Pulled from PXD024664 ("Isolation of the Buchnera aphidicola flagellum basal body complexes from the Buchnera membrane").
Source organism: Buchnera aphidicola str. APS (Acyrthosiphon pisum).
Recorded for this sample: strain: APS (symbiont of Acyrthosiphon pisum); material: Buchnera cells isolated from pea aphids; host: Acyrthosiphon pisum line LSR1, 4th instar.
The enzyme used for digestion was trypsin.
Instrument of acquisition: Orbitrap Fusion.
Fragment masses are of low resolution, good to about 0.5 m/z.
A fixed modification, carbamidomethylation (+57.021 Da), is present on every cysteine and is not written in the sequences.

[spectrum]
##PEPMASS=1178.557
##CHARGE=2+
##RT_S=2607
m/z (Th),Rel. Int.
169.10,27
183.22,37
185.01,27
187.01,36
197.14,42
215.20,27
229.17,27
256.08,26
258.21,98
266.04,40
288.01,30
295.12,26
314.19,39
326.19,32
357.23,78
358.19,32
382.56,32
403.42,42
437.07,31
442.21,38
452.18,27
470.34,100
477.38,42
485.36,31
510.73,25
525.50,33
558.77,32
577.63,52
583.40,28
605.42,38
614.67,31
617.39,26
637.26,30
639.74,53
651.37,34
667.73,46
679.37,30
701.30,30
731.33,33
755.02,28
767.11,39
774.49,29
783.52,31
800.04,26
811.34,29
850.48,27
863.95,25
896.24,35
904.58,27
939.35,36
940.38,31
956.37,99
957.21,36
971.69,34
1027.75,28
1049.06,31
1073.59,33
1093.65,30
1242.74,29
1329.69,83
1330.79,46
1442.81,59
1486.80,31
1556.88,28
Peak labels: 197.14 = b(2)-H2O | 215.20 = b(2) | 326.19 = b(3)-H2O | 477.38 = y(4) | 679.37 = y(6) | 783.52 = b(7)-H2O | 939.35 = y(8) | 1027.75 = b(9) | 1242.74 = y(11) | 1329.69 = y(12) | 1330.79 = y(12) isotope | 1442.81 = y(13)
Rank 1: LTETPCVLLSDSTEMTTQMAK
Confidence: very likely
Molecular formula: C97H166N24O37S3
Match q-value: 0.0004
Protein: Chaperone protein HtpG (htpG, P57555)
Residues: 532-552
Observed mass: 2355.099 Da